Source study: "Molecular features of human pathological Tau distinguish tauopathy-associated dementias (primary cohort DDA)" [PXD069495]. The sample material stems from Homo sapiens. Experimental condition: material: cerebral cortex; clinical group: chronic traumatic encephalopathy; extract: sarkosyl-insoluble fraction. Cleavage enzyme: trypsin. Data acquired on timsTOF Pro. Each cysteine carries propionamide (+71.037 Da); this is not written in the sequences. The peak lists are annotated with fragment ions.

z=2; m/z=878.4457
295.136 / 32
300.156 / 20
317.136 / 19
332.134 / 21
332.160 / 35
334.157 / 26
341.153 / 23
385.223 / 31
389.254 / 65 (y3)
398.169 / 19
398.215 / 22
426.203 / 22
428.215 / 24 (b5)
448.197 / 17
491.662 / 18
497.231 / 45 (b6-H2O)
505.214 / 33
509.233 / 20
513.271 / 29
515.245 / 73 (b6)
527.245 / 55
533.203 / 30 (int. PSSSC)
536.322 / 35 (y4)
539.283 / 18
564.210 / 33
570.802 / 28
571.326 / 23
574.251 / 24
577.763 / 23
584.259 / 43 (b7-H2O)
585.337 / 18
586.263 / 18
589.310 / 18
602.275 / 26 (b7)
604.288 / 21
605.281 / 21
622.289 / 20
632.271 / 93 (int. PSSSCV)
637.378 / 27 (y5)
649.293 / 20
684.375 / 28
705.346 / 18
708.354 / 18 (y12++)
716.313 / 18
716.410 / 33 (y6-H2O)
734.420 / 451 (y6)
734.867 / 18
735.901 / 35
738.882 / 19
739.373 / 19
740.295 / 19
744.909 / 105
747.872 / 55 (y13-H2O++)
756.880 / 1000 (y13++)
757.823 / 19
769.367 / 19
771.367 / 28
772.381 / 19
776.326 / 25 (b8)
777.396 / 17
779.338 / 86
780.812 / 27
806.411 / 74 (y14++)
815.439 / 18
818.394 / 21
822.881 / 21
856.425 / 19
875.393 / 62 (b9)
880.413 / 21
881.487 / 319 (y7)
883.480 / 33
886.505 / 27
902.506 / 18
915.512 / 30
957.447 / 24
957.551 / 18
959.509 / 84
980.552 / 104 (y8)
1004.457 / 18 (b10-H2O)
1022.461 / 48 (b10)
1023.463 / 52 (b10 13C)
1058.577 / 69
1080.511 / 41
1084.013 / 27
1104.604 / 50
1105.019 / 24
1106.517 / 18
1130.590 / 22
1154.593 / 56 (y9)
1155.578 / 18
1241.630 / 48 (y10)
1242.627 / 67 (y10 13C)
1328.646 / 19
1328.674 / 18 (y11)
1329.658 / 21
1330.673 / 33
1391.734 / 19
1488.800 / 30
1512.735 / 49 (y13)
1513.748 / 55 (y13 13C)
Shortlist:
1) SGVPSSSCVFPTFTLR (99%)
Elemental formula: C78H122N20O24S
Calculated monoisotopic mass: 1754.8662 Da
Error: +6.1 ppm
Bond coverage: 12 of 15
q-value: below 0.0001
Organism: Homo sapiens
Residues the ladder does not order: S1-G2, T14-R16